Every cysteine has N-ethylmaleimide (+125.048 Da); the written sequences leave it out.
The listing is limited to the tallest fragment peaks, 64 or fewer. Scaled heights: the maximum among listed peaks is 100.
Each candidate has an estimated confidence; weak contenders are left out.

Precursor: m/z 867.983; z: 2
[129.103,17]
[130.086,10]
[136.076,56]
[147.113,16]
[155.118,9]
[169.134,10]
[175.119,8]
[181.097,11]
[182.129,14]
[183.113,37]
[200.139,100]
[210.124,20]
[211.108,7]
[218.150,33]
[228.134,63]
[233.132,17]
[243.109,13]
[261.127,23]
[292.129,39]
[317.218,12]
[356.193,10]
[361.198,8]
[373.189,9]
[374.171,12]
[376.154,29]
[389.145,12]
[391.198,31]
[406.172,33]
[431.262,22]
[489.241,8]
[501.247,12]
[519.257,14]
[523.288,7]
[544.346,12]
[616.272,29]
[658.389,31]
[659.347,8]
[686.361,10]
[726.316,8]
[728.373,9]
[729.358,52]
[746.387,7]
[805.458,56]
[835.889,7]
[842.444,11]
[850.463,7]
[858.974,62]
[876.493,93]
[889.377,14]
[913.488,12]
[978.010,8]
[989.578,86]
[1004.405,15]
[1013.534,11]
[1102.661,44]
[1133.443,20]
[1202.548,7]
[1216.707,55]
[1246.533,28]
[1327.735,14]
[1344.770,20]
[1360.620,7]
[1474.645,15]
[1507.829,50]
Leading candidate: QVYQNLLAFNLNVAK - 0.99
PTMs: none | Molecular formula: C80H127N21O22 | Matched intensity: 76% | Backbone bonds with an ion: 13 of 14 | Protein match: Tripeptidyl-peptidase 2 (TppII, Q9V6K1) | Protein's organism: Drosophila melanogaster | Order not fixed by the main ion series: Q1-V2
Matched peaks: 129.103: y1-H2O, 130.086: y1-NH3, 136.076: immonium Y, 147.113: y1, 200.139: a2, 210.124: b2-H2O, 211.108: b2-NH3, 218.150: y2, 228.134: b2, 243.109: int QN, 292.129: int YQ, 317.218: y3, 356.193: int QNL, 373.189: b3-H2O, 374.171: b3-NH3, 391.198: b3, 406.172: int YQN, 431.262: y4, 501.247: b4-H2O, 519.257: b4, 544.346: y5, 616.272: b5-NH3, 658.389: y6, 728.373: b6-H2O, 729.358: b6-NH3, 746.387: b6, 805.458: y7, 842.444: b7-NH3, 858.974: p-H2O++, 876.493: y8, 989.578: y9, 1102.661: y10, 1216.707: y11, 1327.735: y12-NH3, 1344.770: y12, 1507.829: y13

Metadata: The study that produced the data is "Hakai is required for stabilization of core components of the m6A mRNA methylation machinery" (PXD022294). Organism(s): Drosophila melanogaster. Conditions of this sample: strain: S2R+; material: cells; genotype: control knockdown (lacZ dsRNA). Enzyme used for proteolysis: trypsin. Mass spectrometer: Q Exactive Plus. Fragmentation method: HCD.